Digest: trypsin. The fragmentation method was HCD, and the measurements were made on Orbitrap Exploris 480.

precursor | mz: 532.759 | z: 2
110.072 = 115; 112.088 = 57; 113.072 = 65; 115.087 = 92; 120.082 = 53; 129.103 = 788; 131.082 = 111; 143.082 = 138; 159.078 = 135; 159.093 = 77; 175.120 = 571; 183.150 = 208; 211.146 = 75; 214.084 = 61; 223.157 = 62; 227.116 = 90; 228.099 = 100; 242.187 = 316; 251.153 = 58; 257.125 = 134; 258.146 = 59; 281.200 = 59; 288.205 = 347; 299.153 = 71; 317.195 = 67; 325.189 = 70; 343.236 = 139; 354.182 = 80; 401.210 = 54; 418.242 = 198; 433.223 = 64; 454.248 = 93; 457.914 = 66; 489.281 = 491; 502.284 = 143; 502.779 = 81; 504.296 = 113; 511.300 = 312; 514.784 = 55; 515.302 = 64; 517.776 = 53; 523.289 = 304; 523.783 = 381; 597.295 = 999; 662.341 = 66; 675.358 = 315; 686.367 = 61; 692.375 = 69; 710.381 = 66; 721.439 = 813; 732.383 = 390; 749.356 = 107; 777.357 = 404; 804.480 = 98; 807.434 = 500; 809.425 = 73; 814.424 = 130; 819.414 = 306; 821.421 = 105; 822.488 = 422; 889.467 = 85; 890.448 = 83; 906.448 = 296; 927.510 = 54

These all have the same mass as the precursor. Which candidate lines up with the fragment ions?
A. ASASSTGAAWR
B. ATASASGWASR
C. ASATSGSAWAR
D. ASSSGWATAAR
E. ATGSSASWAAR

Candidate D: ASSSGWATAAR.

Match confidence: 0.90
Peak assignments:
- 112.088: immonium R-NH3
- 131.082: a2
- 159.078: b2
- 159.093: immonium W
- 175.120: y1
- 228.099: b3-H2O
- 317.195: y3
- 418.242: y4
- 489.281: y5
- 675.358: y6
- 732.383: y7
- 819.414: y8
- 906.448: y9